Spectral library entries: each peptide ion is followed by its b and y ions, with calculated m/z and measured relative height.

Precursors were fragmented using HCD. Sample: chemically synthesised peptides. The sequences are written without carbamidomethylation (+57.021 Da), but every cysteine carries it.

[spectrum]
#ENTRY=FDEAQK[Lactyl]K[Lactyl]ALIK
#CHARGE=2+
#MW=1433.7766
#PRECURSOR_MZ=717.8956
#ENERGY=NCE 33
* 147.113|63 "y1"
* 260.197|39 "y2"
* 263.103|100 "b2"
* 373.281|18 "y3"
* 392.145|40 "b3"
* 444.318|54 "y4"
* 463.182|17 "b4"
* 486.808|7 "y7 2+"
* 591.241|8 "b5"
* 644.434|48 "y5"
* 791.357|6 "b6"
* 844.550|60 "y6"
* 972.609|35 "y7"
* 1043.646|45 "y8"
* 1062.510|5 "b8"
* 1172.688|20 "y9"
* 1287.715|15 "y10"

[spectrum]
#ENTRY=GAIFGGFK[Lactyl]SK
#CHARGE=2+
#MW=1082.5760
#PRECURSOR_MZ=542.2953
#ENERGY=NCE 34
* 129.066|4 "b2"
* 147.113|48 "y1"
* 234.145|47 "y2"
* 242.150|15 "b3"
* 348.190|26 "y6 2+"
* 389.218|13 "b4"
* 434.261|55 "y3"
* 581.329|100 "y4"
* 638.351|8 "y5"
* 850.446|5 "b8"

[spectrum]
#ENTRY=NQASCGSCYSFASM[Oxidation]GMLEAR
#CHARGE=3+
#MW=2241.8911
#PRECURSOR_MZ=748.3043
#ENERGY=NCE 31
* 175.119|71 "y1"
* 188.103|2 "y3 2+"
* 243.109|68 "b2"
* 246.156|52 "y2"
* 314.146|24 "b3"
* 375.199|11 "y3"
* 401.178|9 "b4"
* 455.710|10 "y8 2+"
* 488.283|33 "y4"
* 491.228|10 "y9 2+"
* 618.230|6 "b6"
* 619.323|37 "y5"
* 676.345|100 "y6"
* 823.380|28 "y7"
* 910.412|69 "y8"
* 981.449|35 "y9"
* 1128.518|12 "y10"
* 1215.550|18 "y11"
* 1378.613|1 "y12"
* 1682.697|1 "y15"

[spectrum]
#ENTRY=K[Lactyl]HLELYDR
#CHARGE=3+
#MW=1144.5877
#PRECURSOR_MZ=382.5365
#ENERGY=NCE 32
* 169.595|1 "b2 2+"
* 175.119|68 "y1"
* 227.108|5 "y3 2+"
* 283.650|2 "y4 2+"
* 290.146|44 "y2"
* 290.658|11 "b4 2+"
* 338.182|53 "b2"
* 347.200|1 "b5 2+"
* 348.172|1 "y5 2+"
* 404.714|1 "y6 2+"
* 451.266|37 "b3"
* 453.209|100 "y3"
* 473.243|1 "y7 2+"
* 566.293|29 "y4"
* 580.309|48 "b4"
* 693.393|11 "b5"
* 695.336|2 "y5"
* 808.420|2 "y6"

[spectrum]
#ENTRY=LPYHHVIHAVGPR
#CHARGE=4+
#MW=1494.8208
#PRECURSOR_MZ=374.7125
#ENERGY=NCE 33
* 175.119|100 "y1"
* 211.144|2 "b2"
* 272.172|7 "y2"
* 318.682|27 "y6 2+"
* 329.193|40 "y3"
* 329.195|40 "y9 3+"
* 374.200|4 "b6 2+"
* 374.207|33 "b3"
* 424.759|4 "y8 2+"
* 428.262|50 "y4"
* 429.235|6 "y11 3+"
* 461.586|2 "y12 3+"
* 493.288|34 "y9 2+"
* 499.299|64 "y5"
* 561.818|7 "y10 2+"
* 636.358|40 "y6"
* 643.349|5 "y11 2+"
* 747.394|17 "b6"
* 749.442|41 "y7"
* 848.510|36 "y8"
* 860.478|3 "b7"
* 985.569|18 "y9"